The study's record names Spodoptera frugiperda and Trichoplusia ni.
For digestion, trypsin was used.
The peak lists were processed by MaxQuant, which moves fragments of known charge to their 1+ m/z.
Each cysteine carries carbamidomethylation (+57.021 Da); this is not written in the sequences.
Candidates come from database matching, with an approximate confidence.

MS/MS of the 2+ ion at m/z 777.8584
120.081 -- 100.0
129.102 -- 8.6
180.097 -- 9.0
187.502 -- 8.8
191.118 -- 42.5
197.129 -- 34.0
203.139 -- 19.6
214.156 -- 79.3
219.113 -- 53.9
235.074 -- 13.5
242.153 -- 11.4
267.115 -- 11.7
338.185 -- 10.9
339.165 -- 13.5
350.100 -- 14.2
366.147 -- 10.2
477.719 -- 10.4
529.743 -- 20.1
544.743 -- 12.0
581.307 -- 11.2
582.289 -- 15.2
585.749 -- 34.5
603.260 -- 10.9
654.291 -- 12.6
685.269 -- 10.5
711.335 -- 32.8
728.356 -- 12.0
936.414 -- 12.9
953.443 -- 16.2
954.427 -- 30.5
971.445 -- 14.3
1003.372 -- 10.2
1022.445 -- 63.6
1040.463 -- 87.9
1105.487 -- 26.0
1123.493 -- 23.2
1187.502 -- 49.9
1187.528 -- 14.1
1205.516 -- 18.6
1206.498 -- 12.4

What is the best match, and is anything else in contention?
QINKDEQDSM(ox)FAL
Assignment confidence: 99%

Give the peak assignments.
120.081 -> imm F | 191.118 -> int. FA-CO | 203.139 -> y2 | 214.156 -> a2 | 219.113 -> int. FA | 235.074 -> int. SM(ox) | 242.153 -> b2 | 338.185 -> b3-H2O | 339.165 -> b3-NH3 | 350.100 -> int. DSM(ox) | 366.147 -> int. M(ox)FA | 477.719 -> b8-NH3^2+ | 529.743 -> b9^2+ | 581.307 -> b5-H2O | 582.289 -> b5-NH3 | 603.260 -> b10^2+ | 711.335 -> b6-NH3 | 728.356 -> b6 | 953.443 -> b8-H2O | 954.427 -> b8-NH3 | 971.445 -> b8 | 1040.463 -> b9-H2O | 1187.502 -> b10-H2O | 1205.516 -> b10